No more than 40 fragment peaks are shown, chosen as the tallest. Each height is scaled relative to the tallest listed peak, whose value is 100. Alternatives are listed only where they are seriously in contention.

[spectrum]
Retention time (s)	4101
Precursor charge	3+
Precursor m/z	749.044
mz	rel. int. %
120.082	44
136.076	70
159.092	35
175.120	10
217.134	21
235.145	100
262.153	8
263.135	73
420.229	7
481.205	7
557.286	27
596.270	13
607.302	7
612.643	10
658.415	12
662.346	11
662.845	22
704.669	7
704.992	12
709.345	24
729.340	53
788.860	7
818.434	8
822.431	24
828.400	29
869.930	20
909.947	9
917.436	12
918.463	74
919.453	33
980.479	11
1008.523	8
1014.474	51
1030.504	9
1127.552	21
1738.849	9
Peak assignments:
- immonium F, 120.082
- immonium Y, 136.076
- immonium W, 159.092
- a2, 235.145
- b2, 263.135
- y3, 420.229
- y4, 557.286
- y16^3+, 612.643
- y11-H2O^2+, 662.346
- y11-NH3^2+, 662.845
- y6, 729.340
- y7, 828.400
- y15^2+, 869.930
- y16-NH3^2+, 909.947
- y16^2+, 918.463
- y8, 1014.474
- y9, 1127.552
- y15, 1738.849
Best match: VYFPPDANTLLWVGDHC(+57.02)LK
Probability correct: 99%
Lower-ranked matches: nothing close
Mods: carbamidomethylation on C17
Monoisotopic mass: 2244.1038 Da
Matched intensity: 74%
Bonds covered: 9 of 18
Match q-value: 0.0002
Protein: Probable phosphoketolase (BAB2_0836, Q2YK44)
Position in protein: 554-572
Organism: Brucella abortus
Precursor neutral mass: 2244.110 Da

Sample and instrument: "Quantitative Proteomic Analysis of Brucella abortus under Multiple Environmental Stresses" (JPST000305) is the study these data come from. Sample species: Brucella abortus. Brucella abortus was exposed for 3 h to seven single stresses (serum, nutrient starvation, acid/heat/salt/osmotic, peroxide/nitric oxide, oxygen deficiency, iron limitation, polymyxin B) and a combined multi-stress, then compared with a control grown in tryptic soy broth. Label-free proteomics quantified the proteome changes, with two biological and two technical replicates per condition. Sample details: strain: 104-M; material: cells. Protein digestion was performed with trypsin. Spectrometer: Q Exactive.